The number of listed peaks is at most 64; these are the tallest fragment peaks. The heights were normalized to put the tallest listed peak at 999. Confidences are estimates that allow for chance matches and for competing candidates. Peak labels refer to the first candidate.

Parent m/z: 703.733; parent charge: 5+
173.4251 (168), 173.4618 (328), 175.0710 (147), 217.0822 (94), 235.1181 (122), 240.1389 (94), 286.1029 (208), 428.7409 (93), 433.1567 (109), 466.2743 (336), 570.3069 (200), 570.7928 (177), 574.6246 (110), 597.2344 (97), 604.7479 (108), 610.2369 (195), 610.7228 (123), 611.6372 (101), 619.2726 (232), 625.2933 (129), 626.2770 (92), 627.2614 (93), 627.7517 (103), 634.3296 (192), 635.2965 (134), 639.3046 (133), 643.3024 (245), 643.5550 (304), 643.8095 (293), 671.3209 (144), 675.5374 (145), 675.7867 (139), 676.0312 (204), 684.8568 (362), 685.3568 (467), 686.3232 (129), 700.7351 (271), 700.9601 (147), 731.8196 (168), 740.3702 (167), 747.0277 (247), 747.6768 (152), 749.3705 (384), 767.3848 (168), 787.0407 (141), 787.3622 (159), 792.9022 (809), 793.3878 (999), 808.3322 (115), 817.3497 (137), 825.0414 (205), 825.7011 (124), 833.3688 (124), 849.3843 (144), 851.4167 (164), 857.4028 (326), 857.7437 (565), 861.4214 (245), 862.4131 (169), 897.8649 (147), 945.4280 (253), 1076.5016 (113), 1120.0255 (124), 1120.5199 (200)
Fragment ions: 466.2743 [y4] | 428.7409 [y7++] | 570.3069 [y10++] | 634.3296 [y11++] | 684.8568 [y12++] | 749.3705 [y13++] | 792.9022 [y14++] | 861.4214 [y15++] | 574.6246 [y15+++] | 1076.5016 [y19++] | 1120.0255 [y20++] | 747.0277 [y20+++] | 857.4028 [y23+++] | 686.3232 [y30^5] | 175.0710 [b2] | 433.1567 [b4] | 945.4280 [b8] | 833.3688 [b15++] | 740.3702 [y13-H2O++] | 286.1029 [b3-H2O] | 685.3568 [y12++ M+1] | 857.7437 [y23+++ M+1] | 1120.5199 [y20++ M+1]
Peptide candidates: {"SSEEQKQQPPHSSSQQHSETQGPEFSRPPPR": "fairly high, 90%"}
PTMs: none
Elemental formula: C146H224N48O54
Intensity explained: 44%
Cleavages seen: 15 of 30
Protein: Ubiquinone biosynthesis protein COQ9, mitochondrial (Coq9, Q8K1Z0)
Organism: Mus musculus
Order taken from the database: Q5-Q8, P9-H11, S13-Q15, G22-E24, F25-R27, P28-R31

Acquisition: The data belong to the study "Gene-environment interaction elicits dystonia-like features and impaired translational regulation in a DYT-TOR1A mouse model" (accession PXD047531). The sample under study is from Mus musculus. The sample: material: cerebral cortex; treatment: naive (no nerve injury); fraction: 5. The enzyme used for digestion was trypsin. Data were collected with HCD fragmentation on Orbitrap Fusion.